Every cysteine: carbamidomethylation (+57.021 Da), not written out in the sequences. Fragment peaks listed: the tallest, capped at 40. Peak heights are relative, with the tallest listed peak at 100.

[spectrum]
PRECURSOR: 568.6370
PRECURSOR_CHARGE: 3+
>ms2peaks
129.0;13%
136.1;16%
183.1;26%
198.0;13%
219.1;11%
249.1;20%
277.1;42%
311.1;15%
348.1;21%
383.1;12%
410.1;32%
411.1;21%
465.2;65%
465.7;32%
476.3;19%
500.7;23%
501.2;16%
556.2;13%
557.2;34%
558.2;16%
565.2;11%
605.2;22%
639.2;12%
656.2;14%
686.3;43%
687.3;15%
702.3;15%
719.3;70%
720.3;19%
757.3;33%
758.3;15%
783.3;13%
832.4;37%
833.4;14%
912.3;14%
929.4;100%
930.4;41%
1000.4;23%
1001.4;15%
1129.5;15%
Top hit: QSLVFEAPLNESNKK
Match probability: 99%
Close rivals: none in contention
Monoisotopic mass: 1702.8890 Da | Mass error: +0.1 ppm | Intensity explained: 71% | Bonds covered: 8 of 14 | Protein: Geranylgeranyl reductase (Tery_3777, Q10Y50) | Residues: 162-176 | Organism: Trichodesmium erythraeum | Measured neutral mass: 1702.889 Da | Order not fixed by the main ion series: Q1-V4, S12-K15
Fragment matches: 129.0 (y1-H2O), 198.0 (b2-H2O), 311.1 (b3-H2O), 410.1 (b4-H2O), 465.2 (y8++), 476.3 (y4), 500.7 (y9++), 556.2 (y10-H2O++), 557.2 (b5-H2O), 565.2 (y10++), 605.2 (y5), 639.2 (y11++), 686.3 (b6-H2O), 702.3 (y6-NH3), 719.3 (y6), 720.3 (y6 iso1), 757.3 (b7-H2O), 758.3 (b7-H2O iso1), 832.4 (y7), 833.4 (y7 iso1), 929.4 (y8), 930.4 (y8 iso1), 1000.4 (y9), 1001.4 (y9 iso1), 1129.5 (y10)

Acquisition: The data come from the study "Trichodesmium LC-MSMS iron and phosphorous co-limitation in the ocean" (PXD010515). The sample was sourced from Trichodesmium erythraeum IMS101. Protein digestion was performed with trypsin. Recorded on Orbitrap Fusion. Fragments were measured at unit resolution, so match them within 0.5 m/z.